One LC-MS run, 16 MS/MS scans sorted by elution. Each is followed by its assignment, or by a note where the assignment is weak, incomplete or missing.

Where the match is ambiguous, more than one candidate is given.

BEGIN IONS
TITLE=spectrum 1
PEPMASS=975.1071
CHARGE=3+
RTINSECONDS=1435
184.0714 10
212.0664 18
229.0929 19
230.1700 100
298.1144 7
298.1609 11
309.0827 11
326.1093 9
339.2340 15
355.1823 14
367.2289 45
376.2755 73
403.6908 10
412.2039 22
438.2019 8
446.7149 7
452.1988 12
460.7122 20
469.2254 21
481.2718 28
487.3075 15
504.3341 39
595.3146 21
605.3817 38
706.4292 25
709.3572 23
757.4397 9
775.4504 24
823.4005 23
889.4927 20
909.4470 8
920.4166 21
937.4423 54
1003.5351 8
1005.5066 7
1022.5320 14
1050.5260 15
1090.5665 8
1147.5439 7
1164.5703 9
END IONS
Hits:
1. (+229.16)-HNNNNNINNNDNNSNNS(+79.97)TTQK(+229.16) 0.95
Peak assignments: int. NN at 229.0929, intact tag at 230.1700, b3++ at 298.1609, a1+ at 339.2340, b4++ at 355.1823, b1+ at 367.2289, y1+ at 376.2755, b5-NH3++ at 403.6908, b5++ at 412.2039, b6-NH3++ at 460.7122, b6++ at 469.2254, b2+ at 481.2718, y2-NH3+ at 487.3075, y2+ at 504.3341, b3+ at 595.3146, y3+ at 605.3817, y4+ at 706.4292, b4+ at 709.3572, y5-H3PO4+ at 775.4504, b5+ at 823.4005, y6-H3PO4+ at 889.4927, a6+ at 909.4470, b6-NH3+ at 920.4166, b6+ at 937.4423, y7-H3PO4+ at 1003.5351, a7+ at 1022.5320, b7+ at 1050.5260, y8-H3PO4+ at 1090.5665, b8-NH3+ at 1147.5439, b8+ at 1164.5703

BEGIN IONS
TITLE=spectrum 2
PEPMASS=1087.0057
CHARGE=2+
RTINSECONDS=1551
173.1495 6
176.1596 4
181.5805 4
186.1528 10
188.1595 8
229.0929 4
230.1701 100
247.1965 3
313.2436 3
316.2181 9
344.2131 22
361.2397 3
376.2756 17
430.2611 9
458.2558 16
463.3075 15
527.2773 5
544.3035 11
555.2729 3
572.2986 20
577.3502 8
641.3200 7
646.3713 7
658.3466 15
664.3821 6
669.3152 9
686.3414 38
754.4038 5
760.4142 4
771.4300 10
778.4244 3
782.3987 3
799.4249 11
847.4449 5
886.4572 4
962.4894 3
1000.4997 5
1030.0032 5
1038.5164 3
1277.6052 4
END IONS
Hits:
1. (+229.16)-NNNNISNNNS(+79.97)NSNSK(+229.16) 0.95
Peak assignments: int. NN at 229.0929, intact tag at 230.1701, a1+ at 316.2181, b1+ at 344.2131, y1+ at 376.2756, a2+ at 430.2611, b2+ at 458.2558, y2+ at 463.3075, a3+ at 544.3035, b3-NH3+ at 555.2729, b3+ at 572.2986, y3+ at 577.3502, y4-H2O+ at 646.3713, a4+ at 658.3466, y4+ at 664.3821, b4-NH3+ at 669.3152, b4+ at 686.3414, y5-H2O+ at 760.4142, a5+ at 771.4300, y5+ at 778.4244, b5-NH3+ at 782.3987, b5+ at 799.4249, y6-H3PO4+ at 847.4449, b6+ at 886.4572, b7+ at 1000.4997

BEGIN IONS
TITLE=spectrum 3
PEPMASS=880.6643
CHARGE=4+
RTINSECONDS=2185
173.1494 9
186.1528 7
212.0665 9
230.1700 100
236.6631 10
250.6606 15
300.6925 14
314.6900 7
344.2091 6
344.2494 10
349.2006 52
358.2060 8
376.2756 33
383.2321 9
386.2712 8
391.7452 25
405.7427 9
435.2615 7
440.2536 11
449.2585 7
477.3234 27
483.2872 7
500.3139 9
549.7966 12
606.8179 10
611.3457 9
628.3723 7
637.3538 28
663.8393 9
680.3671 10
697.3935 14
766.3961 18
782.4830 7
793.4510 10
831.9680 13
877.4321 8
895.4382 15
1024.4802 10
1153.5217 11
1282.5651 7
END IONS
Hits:
1. (+229.16)-RNQS(+79.97)ISSNNNNNNNK(+229.16)EEEEEC(+57.02)TK(+229.16) 0.95
Peak assignments: intact tag at 230.1700, b2++ at 250.6606, b3++ at 314.6900, b4-H3PO4++ at 349.2006, y1+ at 376.2756, b1+ at 386.2712, b5-H3PO4++ at 405.7427, b6-H3PO4++ at 449.2585, y2+ at 477.3234, b2-NH3+ at 483.2872, b2+ at 500.3139, b8-H3PO4++ at 549.7966, b9-H3PO4++ at 606.8179, b3-NH3+ at 611.3457, b3+ at 628.3723, y3+ at 637.3538, b10-H3PO4++ at 663.8393, b4-H3PO4+ at 697.3935, y4+ at 766.3961, y10++ at 877.4321, y5+ at 895.4382, y6+ at 1024.4802, y7+ at 1153.5217, y8+ at 1282.5651

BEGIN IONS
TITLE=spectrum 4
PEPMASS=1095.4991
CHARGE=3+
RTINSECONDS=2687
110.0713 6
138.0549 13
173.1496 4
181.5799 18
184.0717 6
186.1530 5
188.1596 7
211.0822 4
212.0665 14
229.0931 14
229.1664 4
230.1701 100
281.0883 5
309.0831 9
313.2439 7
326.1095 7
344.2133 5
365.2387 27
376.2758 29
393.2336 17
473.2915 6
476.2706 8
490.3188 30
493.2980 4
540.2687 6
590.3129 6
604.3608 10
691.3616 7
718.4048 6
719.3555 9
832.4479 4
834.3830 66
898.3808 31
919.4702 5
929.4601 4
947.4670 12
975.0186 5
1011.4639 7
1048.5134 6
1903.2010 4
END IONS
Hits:
1. (+229.16)-YM(+15.99)NEDITNNNNNINNNSNNNNNNK(+229.16) 0.90
Peak assignments: intact tag at 230.1701, a1+ at 365.2387, y1+ at 376.2758, b1+ at 393.2336, y2-NH3+ at 473.2915, b2-CH4SO+ at 476.2706, y2+ at 490.3188, b2+ at 540.2687, b3-CH4SO+ at 590.3129, y3+ at 604.3608, y4+ at 718.4048, b4-CH4SO+ at 719.3555, y5+ at 832.4479, b5-CH4SO+ at 834.3830, b5+ at 898.3808, y6-NH3+ at 929.4601, b6-CH4SO+ at 947.4670, b6+ at 1011.4639, b7-CH4SO+ at 1048.5134

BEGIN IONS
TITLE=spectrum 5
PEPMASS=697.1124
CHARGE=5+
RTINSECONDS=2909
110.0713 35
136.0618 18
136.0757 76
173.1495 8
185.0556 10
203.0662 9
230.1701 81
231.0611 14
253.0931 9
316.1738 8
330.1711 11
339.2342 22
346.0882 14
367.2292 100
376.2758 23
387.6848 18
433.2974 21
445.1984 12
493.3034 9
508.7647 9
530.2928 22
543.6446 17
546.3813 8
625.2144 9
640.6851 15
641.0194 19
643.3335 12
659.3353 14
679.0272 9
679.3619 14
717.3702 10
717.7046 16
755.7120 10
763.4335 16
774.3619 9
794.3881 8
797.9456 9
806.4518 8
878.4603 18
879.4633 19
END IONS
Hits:
1. (+229.16)-HYEDDDDDDDYQPPRHSS(+79.97)LPNERK(+229.16) 0.35
2. (+229.16)-HYEDDDDDDDYQPPRHS(+79.97)SLPNERK(+229.16) 0.30
3. (+229.16)-HYEDDDDDDDY(+79.97)QPPRHSSLPNERK(+229.16) 0.25
Same sequence; the site is what is uncertain.
Peak assignments for the leading candidate: immonium H at 110.0713, immonium Y at 136.0757, int. DD-CO at 203.0662, intact tag at 230.1701, int. DD at 231.0611, b3++ at 330.1711, a1+ at 339.2342, int. DDD at 346.0882, b1+ at 367.2292, y1+ at 376.2758, b4++ at 387.6848, b5++ at 445.1984, y6++ at 493.3034, b2+ at 530.2928, b3+ at 659.3353, b4+ at 774.3619

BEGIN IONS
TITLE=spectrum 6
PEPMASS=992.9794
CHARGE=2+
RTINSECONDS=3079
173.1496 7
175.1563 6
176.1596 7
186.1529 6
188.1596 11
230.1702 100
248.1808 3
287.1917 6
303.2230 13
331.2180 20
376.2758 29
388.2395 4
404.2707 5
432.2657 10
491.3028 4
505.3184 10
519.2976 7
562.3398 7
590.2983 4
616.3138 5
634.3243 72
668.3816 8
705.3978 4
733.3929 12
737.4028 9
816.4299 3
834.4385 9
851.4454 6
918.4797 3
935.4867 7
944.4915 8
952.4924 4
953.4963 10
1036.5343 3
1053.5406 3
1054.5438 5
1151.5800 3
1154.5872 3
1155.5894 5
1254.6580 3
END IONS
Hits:
1. (+229.16)-TTSDVTTTNS(+79.97)YEK(+229.16) 0.99
Peak assignments: intact tag at 230.1702, a1+ at 303.2230, b1+ at 331.2180, y1+ at 376.2758, a2+ at 404.2707, b2+ at 432.2657, a3+ at 491.3028, y2+ at 505.3184, b3+ at 519.2976, b4-H2O+ at 616.3138, b4+ at 634.3243, y3+ at 668.3816, a5+ at 705.3978, b5+ at 733.3929, y4-H3PO4+ at 737.4028, b6-H2O+ at 816.4299, b6+ at 834.4385, y5-H3PO4+ at 851.4454, b7+ at 935.4867, y6-H3PO4+ at 952.4924, b8+ at 1036.5343, y7-H3PO4+ at 1053.5406, y8-H3PO4+ at 1154.5872

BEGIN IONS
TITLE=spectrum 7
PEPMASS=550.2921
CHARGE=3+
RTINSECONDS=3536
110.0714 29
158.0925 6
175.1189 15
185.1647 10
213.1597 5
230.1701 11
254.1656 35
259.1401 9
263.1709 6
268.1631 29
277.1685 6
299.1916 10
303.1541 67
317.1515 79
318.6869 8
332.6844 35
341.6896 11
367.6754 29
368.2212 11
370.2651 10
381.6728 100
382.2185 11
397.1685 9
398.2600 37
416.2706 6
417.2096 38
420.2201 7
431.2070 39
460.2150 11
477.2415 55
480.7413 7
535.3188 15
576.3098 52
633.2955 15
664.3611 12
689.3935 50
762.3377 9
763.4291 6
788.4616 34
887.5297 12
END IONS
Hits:
1. (+229.16)-S(+79.97)VHEVVLVGGSTR 0.99
Peak assignments: immonium H at 110.0714, y1-NH3+ at 158.0925, y1+ at 175.1189, int. VL-CO at 185.1647, int. VL at 213.1597, intact tag at 230.1701, y2-NH3+ at 259.1401, b3-H3PO4++ at 268.1631, b3++ at 317.1515, b4-H3PO4++ at 332.6844, b4++ at 381.6728, b5-H3PO4++ at 382.2185, b1+ at 397.1685, b2-H3PO4+ at 398.2600, y4+ at 420.2201, b5++ at 431.2070, y5-NH3+ at 460.2150, y5+ at 477.2415, b6++ at 480.7413, b3-H3PO4+ at 535.3188, y6+ at 576.3098, b3+ at 633.2955, b4-H3PO4+ at 664.3611, y7+ at 689.3935, b4+ at 762.3377, b5-H3PO4+ at 763.4291, y8+ at 788.4616, y9+ at 887.5297

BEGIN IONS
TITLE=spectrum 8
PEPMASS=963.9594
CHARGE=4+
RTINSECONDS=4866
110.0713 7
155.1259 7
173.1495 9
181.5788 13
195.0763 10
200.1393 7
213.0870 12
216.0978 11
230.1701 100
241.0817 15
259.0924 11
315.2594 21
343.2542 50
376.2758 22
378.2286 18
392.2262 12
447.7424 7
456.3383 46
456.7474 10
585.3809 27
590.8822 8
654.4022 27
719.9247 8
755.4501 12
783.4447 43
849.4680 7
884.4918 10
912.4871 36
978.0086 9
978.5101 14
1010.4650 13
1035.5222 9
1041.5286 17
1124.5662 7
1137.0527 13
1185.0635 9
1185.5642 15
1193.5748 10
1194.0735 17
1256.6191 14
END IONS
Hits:
1. (+229.16)-IIES(+79.97)EEETNINSDDEEEEEEYQRK(+229.16)K(+229.16) 0.99
Peak assignments: int. TN at 216.0978, intact tag at 230.1701, int. EE-H2O at 241.0817, int. EE at 259.0924, a1+ at 315.2594, b1+ at 343.2542, y1+ at 376.2758, b2+ at 456.3383, b3+ at 585.3809, y5++ at 590.8822, b4-H3PO4+ at 654.4022, y7++ at 719.9247, b5-H3PO4+ at 783.4447, b6-H3PO4+ at 912.4871, y11++ at 978.0086, y11++ isotope at 978.5101, b6+ at 1010.4650, y12++ at 1035.5222, b7-H3PO4+ at 1041.5286, y15-NH3++ at 1185.0635, y15-NH3++ isotope at 1185.5642, y15++ at 1193.5748, y15++ isotope at 1194.0735, b9-H3PO4+ at 1256.6191

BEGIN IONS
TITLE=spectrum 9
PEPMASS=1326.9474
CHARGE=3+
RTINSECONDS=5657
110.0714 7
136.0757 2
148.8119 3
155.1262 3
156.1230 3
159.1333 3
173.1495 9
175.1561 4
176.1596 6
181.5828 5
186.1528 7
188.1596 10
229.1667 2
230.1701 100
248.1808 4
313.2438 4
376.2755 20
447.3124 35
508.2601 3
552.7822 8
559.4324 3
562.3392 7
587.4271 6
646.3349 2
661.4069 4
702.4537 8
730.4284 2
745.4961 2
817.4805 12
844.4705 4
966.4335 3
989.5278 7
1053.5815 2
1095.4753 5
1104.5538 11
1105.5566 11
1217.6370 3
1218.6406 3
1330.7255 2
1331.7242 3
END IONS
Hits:
1. (+229.16)-K(+229.16)DDGDDILVSK(+229.16)NDEDDDDDDDNS(+79.97)VDAK(+229.16) 0.95
Peak assignments: intact tag at 230.1701, y1+ at 376.2755, y2+ at 447.3124, b6++ at 552.7822, a1+ at 559.4324, y3+ at 562.3392, b1+ at 587.4271, y4+ at 661.4069, b2+ at 702.4537, y5-H3PO4+ at 730.4284, b3+ at 817.4805, y6-H3PO4+ at 844.4705, b5+ at 989.5278, b6+ at 1104.5538, b6+ isotope at 1105.5566, b7+ at 1217.6370, b7+ isotope at 1218.6406, b8+ at 1330.7255, b8+ isotope at 1331.7242

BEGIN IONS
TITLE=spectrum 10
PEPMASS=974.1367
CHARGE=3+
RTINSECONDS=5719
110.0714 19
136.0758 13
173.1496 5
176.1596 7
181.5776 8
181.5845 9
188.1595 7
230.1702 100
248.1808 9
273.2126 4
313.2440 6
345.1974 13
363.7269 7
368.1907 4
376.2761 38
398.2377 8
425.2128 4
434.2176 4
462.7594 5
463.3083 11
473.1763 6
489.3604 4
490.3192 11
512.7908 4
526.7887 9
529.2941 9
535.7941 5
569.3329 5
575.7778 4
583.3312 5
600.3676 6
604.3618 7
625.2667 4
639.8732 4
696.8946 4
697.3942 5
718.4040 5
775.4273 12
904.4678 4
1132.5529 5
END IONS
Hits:
1. (+229.16)-GLRTS(+79.97)SEQLLNS(+79.97)LNNEGNNNK(+229.16) 0.40
2. (+229.16)-GLRT(+79.97)SSEQLLNS(+79.97)LNNEGNNNK(+229.16) 0.20
3. (+229.16)-GLRTS(+79.97)S(+79.97)EQLLNSLNNEGNNNK(+229.16) 0.15
4. (+229.16)-GLRT(+79.97)SS(+79.97)EQLLNSLNNEGNNNK(+229.16) 0.05
5. none of these 0.20
Same sequence; the site is what is uncertain.
Peak assignments for the leading candidate: intact tag at 230.1702, b5-H3PO4++ at 363.7269, y1+ at 376.2761, y2+ at 490.3192, b8-H3PO4++ at 535.7941, b8-H2O++ at 575.7778, y3+ at 604.3618, y4+ at 718.4040, y5+ at 775.4273, y6+ at 904.4678, y8+ at 1132.5529

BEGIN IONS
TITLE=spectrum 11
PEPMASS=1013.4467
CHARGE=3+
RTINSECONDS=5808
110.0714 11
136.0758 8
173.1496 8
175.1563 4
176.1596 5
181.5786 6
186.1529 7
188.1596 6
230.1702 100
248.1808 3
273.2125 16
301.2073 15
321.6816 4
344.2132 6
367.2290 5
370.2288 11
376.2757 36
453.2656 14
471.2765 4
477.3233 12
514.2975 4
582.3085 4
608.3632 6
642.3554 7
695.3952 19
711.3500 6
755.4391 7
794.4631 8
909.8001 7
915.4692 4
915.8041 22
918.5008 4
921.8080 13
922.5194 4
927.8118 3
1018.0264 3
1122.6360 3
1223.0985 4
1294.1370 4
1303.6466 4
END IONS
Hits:
1. (+229.16)-HFQLYQC(+57.02)ATLS(+79.97)EEDEEEEDK(+229.16) 0.55
2. (+229.16)-HFQLYQC(+57.02)AT(+79.97)LSEEDEEEEDK(+229.16) 0.30
3. none of these 0.15
Same sequence; the site is what is uncertain.
Peak assignments for the leading candidate: immonium H at 110.0714, immonium Y at 136.0758, intact tag at 230.1702, b3++ at 321.6816, b1+ at 367.2290, y1+ at 376.2757, b2+ at 514.2975, b3+ at 642.3554, b4+ at 755.4391, b5+ at 918.5008

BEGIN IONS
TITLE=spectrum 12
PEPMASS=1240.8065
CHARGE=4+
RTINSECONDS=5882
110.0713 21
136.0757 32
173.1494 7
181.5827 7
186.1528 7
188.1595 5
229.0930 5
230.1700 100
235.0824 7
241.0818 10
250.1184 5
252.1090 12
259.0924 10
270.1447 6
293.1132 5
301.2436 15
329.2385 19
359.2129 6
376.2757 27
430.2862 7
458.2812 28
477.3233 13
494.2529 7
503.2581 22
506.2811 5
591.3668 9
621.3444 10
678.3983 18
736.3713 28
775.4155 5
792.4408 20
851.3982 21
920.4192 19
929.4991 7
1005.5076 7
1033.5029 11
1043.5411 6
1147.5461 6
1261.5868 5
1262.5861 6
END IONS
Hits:
1. (+229.16)-VEYDDS(+79.97)LNNYYEEEEEEEEK(+229.16)DNEEEIINHNSNTK(+229.16) 0.90
Peak assignments: immonium H at 110.0713, immonium Y at 136.0757, int. NN at 229.0930, intact tag at 230.1700, int. EE-H2O at 241.0818, int. NH at 252.1090, int. EE at 259.0924, int. EY at 293.1132, a1+ at 301.2436, b1+ at 329.2385, y1+ at 376.2757, a2+ at 430.2862, b2+ at 458.2812, y2+ at 477.3233, y3+ at 591.3668, b3+ at 621.3444, y4+ at 678.3983, b4+ at 736.3713, y5-NH3+ at 775.4155, y5+ at 792.4408, b5+ at 851.3982, b6-H3PO4+ at 920.4192, y6+ at 929.4991, b7-H3PO4+ at 1033.5029, y7+ at 1043.5411, b8-H3PO4+ at 1147.5461, b9-H3PO4+ at 1261.5868, b9-H3PO4+ isotope at 1262.5861

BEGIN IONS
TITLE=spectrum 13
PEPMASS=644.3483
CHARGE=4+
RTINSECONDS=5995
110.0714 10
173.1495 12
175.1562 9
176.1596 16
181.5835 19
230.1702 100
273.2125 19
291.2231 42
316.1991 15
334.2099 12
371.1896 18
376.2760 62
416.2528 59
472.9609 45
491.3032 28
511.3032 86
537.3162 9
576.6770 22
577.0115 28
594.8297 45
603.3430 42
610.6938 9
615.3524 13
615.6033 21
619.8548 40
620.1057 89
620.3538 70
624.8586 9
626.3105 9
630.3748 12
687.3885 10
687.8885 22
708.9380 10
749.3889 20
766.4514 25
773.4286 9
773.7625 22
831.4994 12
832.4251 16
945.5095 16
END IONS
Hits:
1. (+229.16)-EK(+229.16)DK(+229.16)LDDLT(+79.97)EEDK(+229.16) 0.99
Peak assignments: intact tag at 230.1702, y1+ at 376.2760, b3++ at 416.2528, b6+++ at 472.9609, y2+ at 491.3032, b7+++ at 511.3032, precursor-H3PO4++++ at 619.8548, precursor-H3PO4++++ isotope at 620.1057, precursor-H3PO4++++ 2nd isotope at 620.3538, b6++ at 708.9380, y4+ at 749.3889, b7++ at 766.4514, b3+ at 831.4994, y5-H3PO4+ at 832.4251, y6-H3PO4+ at 945.5095

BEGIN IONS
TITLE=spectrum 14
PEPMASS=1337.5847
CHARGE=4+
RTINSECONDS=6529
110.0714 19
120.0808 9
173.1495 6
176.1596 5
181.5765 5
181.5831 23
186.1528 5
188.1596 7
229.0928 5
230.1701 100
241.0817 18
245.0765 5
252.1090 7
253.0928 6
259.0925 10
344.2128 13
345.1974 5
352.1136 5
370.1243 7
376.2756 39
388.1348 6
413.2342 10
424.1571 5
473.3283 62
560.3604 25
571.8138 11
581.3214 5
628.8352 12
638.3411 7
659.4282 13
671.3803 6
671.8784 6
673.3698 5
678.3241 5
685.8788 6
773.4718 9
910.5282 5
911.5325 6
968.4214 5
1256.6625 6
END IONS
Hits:
1. (+229.16)-NS(+79.97)QK(+229.16)EDNIVNNNNDNNDDDEEEEEEEEDFLFGDHNVSPK(+229.16) 0.90
Peak assignments: immonium H at 110.0714, immonium F at 120.0808, int. NN at 229.0928, intact tag at 230.1701, int. EE-H2O at 241.0817, int. ED at 245.0765, int. HN at 252.1090, int. DH at 253.0928, int. EE at 259.0925, b1+ at 344.2128, int. EEE-H2O at 370.1243, y1+ at 376.2756, int. EEE at 388.1348, b2-H3PO4+ at 413.2342, int. GDHN at 424.1571, y2+ at 473.3283, y3+ at 560.3604, b6-H3PO4++ at 571.8138, b7-H3PO4++ at 628.8352, y4+ at 659.4282, y5+ at 773.4718, y6+ at 910.5282, y6+ isotope at 911.5325, b7-H3PO4+ at 1256.6625

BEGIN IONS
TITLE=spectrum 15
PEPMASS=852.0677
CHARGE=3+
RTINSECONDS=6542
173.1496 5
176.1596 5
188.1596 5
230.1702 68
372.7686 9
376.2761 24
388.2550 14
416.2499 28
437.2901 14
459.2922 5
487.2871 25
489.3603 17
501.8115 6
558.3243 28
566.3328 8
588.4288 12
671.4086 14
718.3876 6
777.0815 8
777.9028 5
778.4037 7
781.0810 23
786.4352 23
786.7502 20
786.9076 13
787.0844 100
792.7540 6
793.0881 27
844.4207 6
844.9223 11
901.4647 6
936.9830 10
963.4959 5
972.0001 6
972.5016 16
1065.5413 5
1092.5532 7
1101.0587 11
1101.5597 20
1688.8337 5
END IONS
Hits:
1. (+229.16)-WAAIDS(+79.97)S(+79.97)SSEEEERVIK(+229.16) 0.20
2. (+229.16)-WAAIDS(+79.97)SSS(+79.97)EEEERVIK(+229.16) 0.15
3. (+229.16)-WAAIDSS(+79.97)S(+79.97)SEEEERVIK(+229.16) 0.15
4. (+229.16)-WAAIDS(+79.97)SS(+79.97)SEEEERVIK(+229.16) 0.15
5. none of these 0.35
Same sequence; the site is what is uncertain.
Peak assignments for the leading candidate: intact tag at 230.1702, y4++ at 372.7686, y1+ at 376.2761, a1+ at 388.2550, b1+ at 416.2499, y5++ at 437.2901, a2+ at 459.2922, b2+ at 487.2871, y2+ at 489.3603, y6++ at 501.8115, b3+ at 558.3243, y7++ at 566.3328, y3+ at 588.4288, b4+ at 671.4086, b5+ at 786.4352

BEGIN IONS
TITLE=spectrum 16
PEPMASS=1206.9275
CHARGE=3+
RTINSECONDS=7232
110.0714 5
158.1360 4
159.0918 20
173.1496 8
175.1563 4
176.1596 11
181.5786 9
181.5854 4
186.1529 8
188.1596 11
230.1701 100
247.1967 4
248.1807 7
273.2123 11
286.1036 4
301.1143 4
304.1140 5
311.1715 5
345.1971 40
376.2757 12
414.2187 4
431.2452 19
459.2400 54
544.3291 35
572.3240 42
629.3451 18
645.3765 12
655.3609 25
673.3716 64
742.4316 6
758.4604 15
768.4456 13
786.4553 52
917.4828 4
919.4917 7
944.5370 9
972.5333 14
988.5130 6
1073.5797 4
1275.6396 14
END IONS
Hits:
1. (+229.16)-DNLTLWTSDLQGDQTEEK(+229.16)S(+79.97)K(+229.16)DEGLE 0.75
2. (+229.16)-DNLTLWTSDLQGDQT(+79.97)EEK(+229.16)SK(+229.16)DEGLE 0.15
Same sequence; the site is what is uncertain.
Peak assignments for the leading candidate: immonium W at 159.0918, intact tag at 230.1701, int. TSD-H2O at 286.1036, int. QGD at 301.1143, int. TSD at 304.1140, b1+ at 345.1971, a2+ at 431.2452, b2+ at 459.2400, a3+ at 544.3291, b3+ at 572.3240, a4+ at 645.3765, b4-H2O+ at 655.3609, b4+ at 673.3716, a5+ at 758.4604, b5-H2O+ at 768.4456, b5+ at 786.4553, y6+ at 919.4917, a6+ at 944.5370, b6+ at 972.5333, y7-H3PO4+ at 988.5130, b7+ at 1073.5797, b9+ at 1275.6396

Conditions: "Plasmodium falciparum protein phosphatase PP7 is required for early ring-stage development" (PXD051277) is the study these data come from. Derived from Plasmodium falciparum 3D7. Sample conditions: strain: 3D7 DiCre PP7-HA:loxP; material: schizonts (saponin-lysed parasite pellet); medium: RPMI 1640 with Albumax II in human erythrocytes; extract: SMOAC phosphopeptide enrichment, basic reversed-phase fractionation; tmt channels: vehicle (DMSO) vs rapamycin-induced PP7 disruption, 5 each; fraction: fraction 4. Proteolytic enzyme: trypsin. MS instrument: Orbitrap Eclipse | fragmentation: HCD.